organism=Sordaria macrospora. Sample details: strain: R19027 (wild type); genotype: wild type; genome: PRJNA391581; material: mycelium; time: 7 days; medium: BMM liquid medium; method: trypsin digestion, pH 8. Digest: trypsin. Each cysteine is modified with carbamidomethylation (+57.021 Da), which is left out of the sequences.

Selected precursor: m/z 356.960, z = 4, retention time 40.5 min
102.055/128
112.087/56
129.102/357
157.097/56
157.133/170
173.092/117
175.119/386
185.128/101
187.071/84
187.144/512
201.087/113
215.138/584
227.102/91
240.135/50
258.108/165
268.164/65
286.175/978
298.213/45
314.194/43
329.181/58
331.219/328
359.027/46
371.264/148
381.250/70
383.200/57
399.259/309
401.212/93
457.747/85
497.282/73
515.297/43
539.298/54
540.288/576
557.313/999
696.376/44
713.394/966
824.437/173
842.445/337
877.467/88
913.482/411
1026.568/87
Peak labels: y1 at 175.119, y2 at 331.219, y4 at 557.313, y7 at 842.445, y8 at 913.482, y9 at 1026.568, b2 at 215.138, b3 at 286.175, b4 at 399.259, y2-NH3 at 314.194, y4-H2O at 539.298, y4-NH3 at 540.288, y6-NH3 at 696.376, y7-H2O at 824.437, b3-H2O at 268.164, b4-H2O at 381.250, a2 at 187.144, a4 at 371.264, internal-GV-CO at 129.102, internal-GV at 157.097, internal-IA-CO at 157.133, internal-AE-CO at 173.092, internal-IA at 185.128, internal-EG at 187.071, internal-AE at 201.087, internal-PE at 227.102, internal-AEG at 258.108, internal-IAI at 298.213, internal-PER at 383.200, imm E at 102.055, imm R-NH3 at 112.087
Plausible peptides:
1. TIAIIAEGVPERR (confidence 99%)
Modified residues: none
Theoretical neutral mass: 1423.8147 Da
Backbone bonds with an ion: 8 of 12
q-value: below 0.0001
Source protein: ATP citrate synthase (acl1, A0A8S8ZNB4)
Position in protein: 153-165
Neutral mass: 1423.811 Da
Order not fixed by the main ion series: T1-I2, E7-V9, P10-E11